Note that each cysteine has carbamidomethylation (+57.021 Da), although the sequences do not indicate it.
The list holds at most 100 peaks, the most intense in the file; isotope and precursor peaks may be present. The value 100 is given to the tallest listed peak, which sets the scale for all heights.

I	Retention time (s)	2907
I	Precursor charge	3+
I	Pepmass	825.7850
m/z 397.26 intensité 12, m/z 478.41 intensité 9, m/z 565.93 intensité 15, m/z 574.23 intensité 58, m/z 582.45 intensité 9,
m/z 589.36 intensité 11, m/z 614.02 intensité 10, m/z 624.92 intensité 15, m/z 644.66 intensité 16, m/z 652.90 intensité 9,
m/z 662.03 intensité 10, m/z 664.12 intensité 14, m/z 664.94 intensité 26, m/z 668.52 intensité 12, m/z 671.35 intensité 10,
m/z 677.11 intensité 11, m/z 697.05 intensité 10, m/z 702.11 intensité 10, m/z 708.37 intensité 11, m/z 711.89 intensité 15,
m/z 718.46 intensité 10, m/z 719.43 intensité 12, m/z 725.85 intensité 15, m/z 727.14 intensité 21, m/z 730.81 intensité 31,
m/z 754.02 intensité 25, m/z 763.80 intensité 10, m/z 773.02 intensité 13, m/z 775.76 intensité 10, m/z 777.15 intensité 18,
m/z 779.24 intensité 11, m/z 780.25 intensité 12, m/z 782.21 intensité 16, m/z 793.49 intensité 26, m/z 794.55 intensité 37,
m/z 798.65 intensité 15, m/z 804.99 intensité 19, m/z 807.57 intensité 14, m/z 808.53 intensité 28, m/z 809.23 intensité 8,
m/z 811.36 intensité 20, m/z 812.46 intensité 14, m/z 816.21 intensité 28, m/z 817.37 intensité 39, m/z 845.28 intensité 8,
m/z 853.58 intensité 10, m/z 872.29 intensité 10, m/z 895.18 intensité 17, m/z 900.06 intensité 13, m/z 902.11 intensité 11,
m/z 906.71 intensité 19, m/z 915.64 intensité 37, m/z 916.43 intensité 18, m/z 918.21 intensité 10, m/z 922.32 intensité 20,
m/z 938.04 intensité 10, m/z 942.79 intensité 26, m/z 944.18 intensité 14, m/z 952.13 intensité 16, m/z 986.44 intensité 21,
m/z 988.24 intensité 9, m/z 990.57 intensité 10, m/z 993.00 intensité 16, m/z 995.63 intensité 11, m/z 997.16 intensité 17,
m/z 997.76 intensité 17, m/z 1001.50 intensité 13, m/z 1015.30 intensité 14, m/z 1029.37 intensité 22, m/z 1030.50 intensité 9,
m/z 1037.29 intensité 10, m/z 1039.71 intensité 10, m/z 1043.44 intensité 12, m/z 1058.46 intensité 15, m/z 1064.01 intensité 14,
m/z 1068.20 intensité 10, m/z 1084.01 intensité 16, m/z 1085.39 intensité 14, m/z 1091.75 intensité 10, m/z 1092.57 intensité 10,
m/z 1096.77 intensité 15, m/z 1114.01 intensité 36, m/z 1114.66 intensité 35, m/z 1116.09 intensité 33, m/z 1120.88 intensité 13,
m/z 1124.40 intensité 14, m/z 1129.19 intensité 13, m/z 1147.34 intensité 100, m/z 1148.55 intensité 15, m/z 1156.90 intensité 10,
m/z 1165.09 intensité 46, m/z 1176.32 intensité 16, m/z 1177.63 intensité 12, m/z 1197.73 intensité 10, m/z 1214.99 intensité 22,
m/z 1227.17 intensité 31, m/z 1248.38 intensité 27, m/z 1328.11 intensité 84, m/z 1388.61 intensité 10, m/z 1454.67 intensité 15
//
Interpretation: LLLAAYGAELVLTPGAEGM(ox)NGSIAK
Estimated confidence: 99%
Monoisotopic mass: 2474.3091 Da
Precursor error: +9.7 ppm
Share of listed intensity explained: 27%
Cleavages seen: 10 of 24
Protein match: Cysteine synthase (C8U37_10336, A0A2T5IP97)
Position in protein: 105-129
Taxon: Trichococcus patagoniensis
Measured neutral mass: 2474.333 Da
Explained peaks: 1147.34 y12, 574.23 y12^2, 1165.09 b24^2, 915.64 y19^2, 1114.66 b11, 1116.09 y23-H2O^2, 730.81 y15^2, 1248.38 y13, 793.49 y8, 664.94 b13^2, 1029.37 b21^2, 922.32 y9, 624.92 y13^2, 944.18 b19^2, 589.36 y6

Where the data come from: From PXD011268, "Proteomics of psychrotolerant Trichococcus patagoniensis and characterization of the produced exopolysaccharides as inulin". Species: Trichococcus patagoniensis. Cells lysed by French press; 40 µg protein run briefly on SDS gel, Coomassie stained, reduced and carbamidomethylated, cut into 4 slices, in-gel trypsin digestion; nanoLC–LTQ-Orbitrap XL MS/MS. The sample: strain: DSM 18806T; material: cells; treatment: growth at 0 °C; extract: French press lysate, in-gel tryptic digest; fraction: gel slice c. Enzymatic digestion was performed using trypsin. Fragmentation technique: CID. Fragment m/z values are accurate only to about 0.5.